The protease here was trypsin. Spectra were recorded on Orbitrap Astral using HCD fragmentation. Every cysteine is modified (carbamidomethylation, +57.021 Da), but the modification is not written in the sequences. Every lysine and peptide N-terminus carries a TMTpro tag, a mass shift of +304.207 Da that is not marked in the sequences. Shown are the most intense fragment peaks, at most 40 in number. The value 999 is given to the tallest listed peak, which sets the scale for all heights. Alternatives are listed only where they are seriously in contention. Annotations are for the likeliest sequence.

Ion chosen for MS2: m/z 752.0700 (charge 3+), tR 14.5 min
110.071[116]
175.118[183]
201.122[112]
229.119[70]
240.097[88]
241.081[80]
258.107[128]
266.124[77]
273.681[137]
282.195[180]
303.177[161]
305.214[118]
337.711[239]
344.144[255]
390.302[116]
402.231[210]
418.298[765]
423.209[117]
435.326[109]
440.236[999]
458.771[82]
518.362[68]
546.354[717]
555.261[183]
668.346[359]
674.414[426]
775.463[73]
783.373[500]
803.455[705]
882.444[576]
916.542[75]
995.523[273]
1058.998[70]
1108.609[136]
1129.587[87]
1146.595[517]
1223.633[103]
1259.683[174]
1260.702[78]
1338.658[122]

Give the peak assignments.
110.07 -> Imm-H, 175.12 -> y1, 201.12 -> internal-LD-CO, 229.12 -> internal-LD, 240.10 -> internal-QE-H2O, 258.11 -> internal-QE, 266.12 -> internal-HQ, 303.18 -> y2, 305.21 -> whole tag, 344.14 -> internal-LDD, 390.30 -> a1, 418.30 -> b1, 423.21 -> y3-NH3, 440.24 -> y3, 518.36 -> a2, 546.35 -> b2, 555.26 -> y4, 668.35 -> y5, 674.41 -> b3, 775.46 -> a4, 783.37 -> y6, 803.46 -> b4, 882.44 -> y7, 916.54 -> b5, 995.52 -> y8, 1108.61 -> y9, 1146.60 -> b7, 1223.63 -> y10, 1259.68 -> b8, 1338.66 -> y11

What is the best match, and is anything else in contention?
  LQQELDDLLVDLDHQR, almost certain, 99%

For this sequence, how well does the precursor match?
The expected m/z is 752.0715, making the error -1.9 ppm.

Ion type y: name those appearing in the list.
y1, y2, y3, y4, y5, y6, y7, y8, y9, y10 and y11.

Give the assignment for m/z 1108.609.
For m/z 1108.609, the assignment is y9: the last 9 residues (LLVDLDHQR), charge 1+.